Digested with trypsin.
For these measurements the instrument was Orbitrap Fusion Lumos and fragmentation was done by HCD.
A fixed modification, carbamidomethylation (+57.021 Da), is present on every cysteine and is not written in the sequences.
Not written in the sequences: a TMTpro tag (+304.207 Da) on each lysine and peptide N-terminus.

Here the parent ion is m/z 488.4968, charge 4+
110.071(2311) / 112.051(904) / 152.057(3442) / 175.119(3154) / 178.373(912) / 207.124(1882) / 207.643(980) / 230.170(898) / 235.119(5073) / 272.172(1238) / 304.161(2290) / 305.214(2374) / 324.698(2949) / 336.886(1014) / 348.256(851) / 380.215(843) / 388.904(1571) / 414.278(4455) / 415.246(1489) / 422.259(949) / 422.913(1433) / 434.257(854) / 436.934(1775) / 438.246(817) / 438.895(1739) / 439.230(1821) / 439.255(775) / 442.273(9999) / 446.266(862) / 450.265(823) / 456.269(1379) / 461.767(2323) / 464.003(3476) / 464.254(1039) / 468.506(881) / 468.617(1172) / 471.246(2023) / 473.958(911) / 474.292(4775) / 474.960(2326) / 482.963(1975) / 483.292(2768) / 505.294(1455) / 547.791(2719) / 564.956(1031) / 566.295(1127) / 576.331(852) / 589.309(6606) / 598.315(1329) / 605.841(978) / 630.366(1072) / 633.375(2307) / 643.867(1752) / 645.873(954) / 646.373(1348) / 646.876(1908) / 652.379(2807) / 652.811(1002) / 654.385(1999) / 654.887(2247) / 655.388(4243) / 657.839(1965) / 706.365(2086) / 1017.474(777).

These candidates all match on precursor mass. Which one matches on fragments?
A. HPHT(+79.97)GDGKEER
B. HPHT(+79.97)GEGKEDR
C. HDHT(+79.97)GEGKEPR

HPHT(+79.97)GDGKEER, listed as A.

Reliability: 0.99
Peaks accounted for:
mz,ion
110.071,imm H
175.119,y1
304.161,y2
305.214,cleaved tag
380.215,b4-H3PO4²⁺
414.278,a1
442.273,b1
461.767,y5²⁺
464.003,p-H3PO4⁴⁺
464.254,p-H3PO4⁴⁺ iso1
547.791,y7²⁺
589.309,y8-H3PO4²⁺
657.839,y9-H3PO4²⁺
706.365,y10-H3PO4²⁺